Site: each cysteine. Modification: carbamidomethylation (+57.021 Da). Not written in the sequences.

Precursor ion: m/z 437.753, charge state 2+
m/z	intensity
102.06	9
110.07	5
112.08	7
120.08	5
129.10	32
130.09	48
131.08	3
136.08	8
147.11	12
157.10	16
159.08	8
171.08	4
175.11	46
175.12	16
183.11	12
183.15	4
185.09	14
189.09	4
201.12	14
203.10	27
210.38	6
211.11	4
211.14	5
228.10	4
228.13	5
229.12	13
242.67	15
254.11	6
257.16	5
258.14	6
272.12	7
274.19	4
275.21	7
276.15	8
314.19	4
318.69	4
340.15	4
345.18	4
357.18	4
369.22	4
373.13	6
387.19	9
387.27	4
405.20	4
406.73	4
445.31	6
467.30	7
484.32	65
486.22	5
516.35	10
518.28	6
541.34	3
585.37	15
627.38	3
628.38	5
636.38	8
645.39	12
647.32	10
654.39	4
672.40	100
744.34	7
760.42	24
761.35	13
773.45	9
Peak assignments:
175.12: y1
274.19: y2
387.27: y3
484.32: y4
242.67: y4++
585.37: y5
672.40: y6
773.45: y7
203.10: b2
257.16: y2-NH3
467.30: y4-NH3
654.39: y6-H2O
185.09: b2-H2O
272.12: b3-H2O
175.11: a2
171.08: int(TS-H2O)
183.15: int(PI-CO)
189.09: int(TS)
211.14: int(PI)
387.19: int(TSTP)
Top hit: TTSTPIVR
Probability correct: 99%
Formula: C37H67N11O13; Matched intensity: 48%; Observed mass: 873.491 Da

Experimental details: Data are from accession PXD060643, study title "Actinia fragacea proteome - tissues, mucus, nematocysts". Taxonomy: Actinia fragacea. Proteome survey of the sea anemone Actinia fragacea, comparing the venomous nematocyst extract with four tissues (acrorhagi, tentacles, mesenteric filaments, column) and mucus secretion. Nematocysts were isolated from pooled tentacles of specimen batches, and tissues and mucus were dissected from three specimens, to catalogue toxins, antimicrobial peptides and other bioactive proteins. Experimental condition: extract: SDT buffer protein extract, trypsin digest. enzyme=trypsin. Source instrument: Q Exactive HF.